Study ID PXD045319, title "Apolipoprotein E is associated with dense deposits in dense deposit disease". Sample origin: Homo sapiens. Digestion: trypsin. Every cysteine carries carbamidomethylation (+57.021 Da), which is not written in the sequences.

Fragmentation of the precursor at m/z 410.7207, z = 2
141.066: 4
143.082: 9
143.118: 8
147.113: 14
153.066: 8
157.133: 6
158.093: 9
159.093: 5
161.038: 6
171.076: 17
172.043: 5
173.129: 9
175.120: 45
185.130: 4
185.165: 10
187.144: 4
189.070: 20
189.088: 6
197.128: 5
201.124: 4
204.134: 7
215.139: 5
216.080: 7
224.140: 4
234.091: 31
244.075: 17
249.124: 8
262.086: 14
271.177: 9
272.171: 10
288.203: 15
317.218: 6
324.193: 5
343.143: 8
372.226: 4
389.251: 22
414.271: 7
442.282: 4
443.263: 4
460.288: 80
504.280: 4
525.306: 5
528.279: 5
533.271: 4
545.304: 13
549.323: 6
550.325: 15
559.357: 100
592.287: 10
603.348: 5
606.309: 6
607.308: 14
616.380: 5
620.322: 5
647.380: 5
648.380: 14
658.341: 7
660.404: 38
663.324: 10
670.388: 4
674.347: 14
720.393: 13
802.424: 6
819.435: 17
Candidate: M(ox)NVALTR
Match confidence: favoured, 80%
Also possible: M(ox)NVATLR, outside chance, 15%
The peaks leave doubt about the order of one residue pair.
Fragment annotation, taking the likeliest candidate: int(AL-CO) = 157.133, y1-NH3 = 158.093, y1 = 175.120, int(AL) = 185.130, int(LT-CO) = 187.144, int(LT-H2O) = 197.128, int(LT) = 215.139, a2 = 234.091, b2-H2O = 244.075, b2 = 262.086, y5-H2O++ = 271.177, b3-H2O = 343.143, y3-NH3 = 372.226, y3 = 389.251, y4-H2O = 442.282, y4-NH3 = 443.263, y4 = 460.288, y5 = 559.357